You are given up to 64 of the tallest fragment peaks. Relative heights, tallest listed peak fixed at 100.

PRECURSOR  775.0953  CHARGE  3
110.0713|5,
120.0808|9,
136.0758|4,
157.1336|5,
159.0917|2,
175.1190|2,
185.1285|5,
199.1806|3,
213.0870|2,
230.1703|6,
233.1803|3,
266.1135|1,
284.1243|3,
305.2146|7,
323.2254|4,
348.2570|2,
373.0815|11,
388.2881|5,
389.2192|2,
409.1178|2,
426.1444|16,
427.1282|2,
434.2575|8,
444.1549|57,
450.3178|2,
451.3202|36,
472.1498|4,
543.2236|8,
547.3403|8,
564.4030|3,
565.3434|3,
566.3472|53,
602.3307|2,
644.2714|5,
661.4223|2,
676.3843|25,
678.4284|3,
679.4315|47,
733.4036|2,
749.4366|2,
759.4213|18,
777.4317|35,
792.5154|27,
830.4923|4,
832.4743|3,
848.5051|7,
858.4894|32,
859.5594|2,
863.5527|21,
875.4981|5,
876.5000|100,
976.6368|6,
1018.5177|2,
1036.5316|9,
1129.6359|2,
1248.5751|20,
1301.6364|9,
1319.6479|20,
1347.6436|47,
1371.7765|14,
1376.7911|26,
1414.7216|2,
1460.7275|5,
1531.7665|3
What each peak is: 451.3202 y1 +K[TMTpro], 566.3472 y2 +D, 679.4315 y3 +L, 792.5154 y4 +L, 863.5527 y5 +A, 976.6368 y6 +L, 434.2575 b1 +[TMTpro]-E, 547.3403 b2 +L, 676.3843 b3 +E, 777.4317 b4 +T, 876.5000 b5 +V, 1036.5316 b6 +C[Carbamidomethyl], 1248.5751 b8 +N[Ammonia-loss]D, 1347.6436 b9 +V, 1460.7275 b10 +L, 1531.7665 b11 +A, 661.4223 y3-18, 759.4213 b4-18, 858.4894 b5-18, 1018.5177 b6-18, 749.4366 a4, 848.5051 a5, 1319.6479 a9, 157.1336 int LA-28, 185.1285 int LA, 373.0815 int C[Carbamidomethyl]N[Ammonia-loss]D, 472.1498 int VC[Carbamidomethyl]N[Ammonia-loss]D, 305.2146 cleaved tag
First choice: [TMTpro]-ELETVC[Carbamidomethyl]N[Ammonia-loss]DVLALLDK[TMTpro]
Confidence: medium, 75%
Measured neutral mass: 2322.264 Da

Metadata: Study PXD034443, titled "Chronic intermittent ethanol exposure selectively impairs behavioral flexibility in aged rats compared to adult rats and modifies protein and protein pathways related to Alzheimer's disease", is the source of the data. The sample was obtained from Rattus norvegicus. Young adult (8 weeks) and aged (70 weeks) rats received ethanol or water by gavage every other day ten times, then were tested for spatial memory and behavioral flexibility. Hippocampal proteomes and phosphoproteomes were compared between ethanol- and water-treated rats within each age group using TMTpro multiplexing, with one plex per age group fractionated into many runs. Digestion protease: trypsin. Instrument for these spectra: Q Exactive HF.